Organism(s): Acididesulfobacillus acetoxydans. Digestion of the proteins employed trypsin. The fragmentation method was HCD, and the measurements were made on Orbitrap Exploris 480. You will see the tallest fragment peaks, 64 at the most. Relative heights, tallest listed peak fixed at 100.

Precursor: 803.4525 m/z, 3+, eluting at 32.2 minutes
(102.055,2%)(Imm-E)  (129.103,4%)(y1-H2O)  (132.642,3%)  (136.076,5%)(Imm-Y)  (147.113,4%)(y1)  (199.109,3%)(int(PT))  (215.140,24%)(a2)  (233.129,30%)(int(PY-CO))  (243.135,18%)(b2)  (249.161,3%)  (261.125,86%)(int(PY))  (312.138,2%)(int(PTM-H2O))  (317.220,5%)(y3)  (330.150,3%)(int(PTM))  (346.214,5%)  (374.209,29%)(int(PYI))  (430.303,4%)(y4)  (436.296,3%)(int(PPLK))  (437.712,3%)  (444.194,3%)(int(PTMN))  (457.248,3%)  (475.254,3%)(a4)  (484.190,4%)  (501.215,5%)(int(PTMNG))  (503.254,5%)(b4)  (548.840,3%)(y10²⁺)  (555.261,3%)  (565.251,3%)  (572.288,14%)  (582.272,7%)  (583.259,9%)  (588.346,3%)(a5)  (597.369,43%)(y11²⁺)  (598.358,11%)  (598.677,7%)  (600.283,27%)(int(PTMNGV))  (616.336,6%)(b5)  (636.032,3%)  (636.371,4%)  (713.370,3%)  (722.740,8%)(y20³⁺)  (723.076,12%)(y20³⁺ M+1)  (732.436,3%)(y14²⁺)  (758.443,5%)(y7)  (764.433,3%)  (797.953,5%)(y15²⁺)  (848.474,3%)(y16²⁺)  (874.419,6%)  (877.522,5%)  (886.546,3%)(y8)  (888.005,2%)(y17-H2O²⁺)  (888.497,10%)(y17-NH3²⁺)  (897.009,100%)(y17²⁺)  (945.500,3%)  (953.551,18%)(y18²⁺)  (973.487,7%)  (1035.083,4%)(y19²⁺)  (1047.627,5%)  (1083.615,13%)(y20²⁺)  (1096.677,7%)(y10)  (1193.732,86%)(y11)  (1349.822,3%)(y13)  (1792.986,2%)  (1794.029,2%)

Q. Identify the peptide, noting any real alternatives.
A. LEPYIPTMNGVPPLKAQEIGLK
Reliability: 0.99